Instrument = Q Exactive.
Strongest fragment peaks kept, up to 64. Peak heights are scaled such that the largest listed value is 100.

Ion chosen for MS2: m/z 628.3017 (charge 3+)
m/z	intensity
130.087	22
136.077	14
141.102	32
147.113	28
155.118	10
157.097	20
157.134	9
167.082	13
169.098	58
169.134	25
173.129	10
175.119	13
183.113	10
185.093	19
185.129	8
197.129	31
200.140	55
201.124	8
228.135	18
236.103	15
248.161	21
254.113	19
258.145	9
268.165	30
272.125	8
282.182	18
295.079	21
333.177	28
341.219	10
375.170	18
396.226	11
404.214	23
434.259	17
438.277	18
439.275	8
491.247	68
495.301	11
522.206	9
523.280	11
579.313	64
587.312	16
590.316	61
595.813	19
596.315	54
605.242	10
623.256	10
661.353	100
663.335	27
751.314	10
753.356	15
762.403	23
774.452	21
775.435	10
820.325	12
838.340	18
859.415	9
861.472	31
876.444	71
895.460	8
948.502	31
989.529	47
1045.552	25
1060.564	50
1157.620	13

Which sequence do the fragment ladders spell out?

The precursor ion (m/z 628.3017, charge 3+) has a neutral mass of 1881.883 Da.

y series from the C-terminal end, starting value H2O + H+ (19.018):
y1 147.113: +128.095 = K
y 333.177: +186.064 = a gap that could be W, or A + D, or E + G
y 404.214: +71.037 = A
y 491.247: +87.033 = S
y 590.316: +99.069 = V
y 661.353: +71.037 = A
y 861.472: +200.119 = a gap that could be L/I + S, or T + V
y 948.502: +87.030 = S
y 1045.552: +97.050 = P
How far from the last y ion to MH+? 837.34 = residues left unassigned

With a proton (1.007) as the starting point, the b ladder from the N-terminus reads:
b2 228.135: +227.128 = a gap that could be A + R, or L/I + N, or Q + V
b3 375.170: +147.035 = M(+15.99)
b4 522.206: +147.036 = M(+15.99)
b5 623.256: +101.050 = T
b6 751.314: +128.058 = Q
b7 838.340: +87.026 = S

Sequence with mass gaps: <227.128>M(+15.99)M(+15.99)TQSPS<200.119>AVSA<186.064>K.

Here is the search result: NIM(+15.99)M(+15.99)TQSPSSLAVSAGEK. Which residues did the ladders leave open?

NI accounts for the 227.128 gap (calc. 227.127).
SL accounts for the 200.119 gap (calc. 200.116).
GE accounts for the 186.064 gap (calc. 186.064).
Whole peptide: calculated 1881.881 Da, measured 1881.883.

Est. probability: 99%
Interpreted peaks:
y1-17 130.09
y1 147.11
internal SP-28 157.10
internal LA-28 157.13
internal SP-18 167.08
internal SL-28 173.13
internal SL-18 183.11
internal SP 185.09
internal LA 185.13
a2 200.14
internal SL 201.12
b2 228.14
internal SPS-18 254.11
y2-18 258.15
internal SPS 272.13
internal M(+15.99)M(+15.99) 295.08
y3 333.18
b3 375.17
y4 404.21
y5 491.25
b4 522.21
y11^2+ 523.28
y6 590.32
b5-18 605.24
b5 623.26
y7 661.35
b6 751.31
b7 838.34
y9 861.47
y10 948.50
y11 1045.55